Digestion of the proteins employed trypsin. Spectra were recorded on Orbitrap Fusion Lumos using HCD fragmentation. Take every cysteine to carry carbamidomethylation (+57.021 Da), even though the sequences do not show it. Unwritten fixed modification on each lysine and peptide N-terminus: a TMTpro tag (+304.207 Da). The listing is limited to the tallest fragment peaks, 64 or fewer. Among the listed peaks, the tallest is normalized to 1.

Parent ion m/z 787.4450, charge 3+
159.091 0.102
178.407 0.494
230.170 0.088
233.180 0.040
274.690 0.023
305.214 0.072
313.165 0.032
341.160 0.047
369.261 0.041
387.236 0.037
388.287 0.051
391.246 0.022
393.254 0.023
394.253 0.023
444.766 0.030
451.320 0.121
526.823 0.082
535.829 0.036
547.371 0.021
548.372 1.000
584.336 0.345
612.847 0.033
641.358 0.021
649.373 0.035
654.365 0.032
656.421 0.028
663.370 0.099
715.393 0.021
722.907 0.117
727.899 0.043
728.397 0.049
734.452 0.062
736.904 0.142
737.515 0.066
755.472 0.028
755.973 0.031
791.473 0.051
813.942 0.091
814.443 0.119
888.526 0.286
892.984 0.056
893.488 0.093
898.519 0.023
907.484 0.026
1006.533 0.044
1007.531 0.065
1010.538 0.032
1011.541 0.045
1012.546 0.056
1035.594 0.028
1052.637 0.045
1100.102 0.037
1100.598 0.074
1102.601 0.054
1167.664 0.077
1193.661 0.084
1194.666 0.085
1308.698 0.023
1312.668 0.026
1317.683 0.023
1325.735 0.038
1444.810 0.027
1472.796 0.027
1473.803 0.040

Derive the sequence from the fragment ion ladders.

The precursor, m/z 787.4450 with charge state 3+, has neutral mass 2359.313 Da.

Starting from water plus a proton (19.018), the y series reads from the C-terminus:
y1 451.320: +432.302 = K(+304.21)
y2 548.372: +97.052 = P
y3 734.452: +186.080 = W
y4 791.473: +57.021 = G
y5 888.526: +97.053 = P
y6 1035.594: +147.068 = F
y8 1193.661: +158.067 = a gap that could be A + S, or G + T
y9 1308.698: +115.037 = maybe D
Remainder from the last y ion to MH+: 1051.62 = unidentified residues

b fragments, read from the N-terminus, starting with one proton (1.007):
b1 737.515: +736.508 = K(+304.21) with the terminal +304.21
b3 1052.637: +315.122 = a gap that could be E + W
b4 1167.664: +115.027 = maybe D
b6 1325.735: +158.071 = a gap that could be A + S, or G + T
b7 1472.796: +147.061 = F

Partial sequence: K{315.122}{115.027}{158.071}FPGWPK.

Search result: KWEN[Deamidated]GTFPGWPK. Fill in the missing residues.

Gap 315.122 -> WE (315.122)
Gap 115.027 -> N[Deamidated] (115.027)
Gap 158.071 -> GT (158.069)
The whole peptide comes to 2359.315 Da, against 2359.313 measured.

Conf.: secure, 99%
Ion assignments:
- 159.091: imm(W)
- 274.690: y2++
- 305.214: cleaved tag
- 341.160: internal-PGW
- 369.261: b1++
- 444.766: y5++
- 451.320: y1
- 526.823: b3++
- 548.372: y2
- 584.336: b4++
- 612.847: b5++
- 654.365: b6-H2O++
- 663.370: b6++
- 727.899: b7-H2O++
- 728.397: b7-NH3++
- 734.452: y3
- 736.904: b7++
- 737.515: b1
- 791.473: y4
- 813.942: b9++
- 814.443: b9++ iso1
- 888.526: y5
- 1035.594: y6
- 1052.637: b3
- 1167.664: b4
- 1193.661: y8
- 1194.666: y8 iso1
- 1308.698: y9
- 1325.735: b6
- 1444.810: a7
- 1472.796: b7
- 1473.803: b7 iso1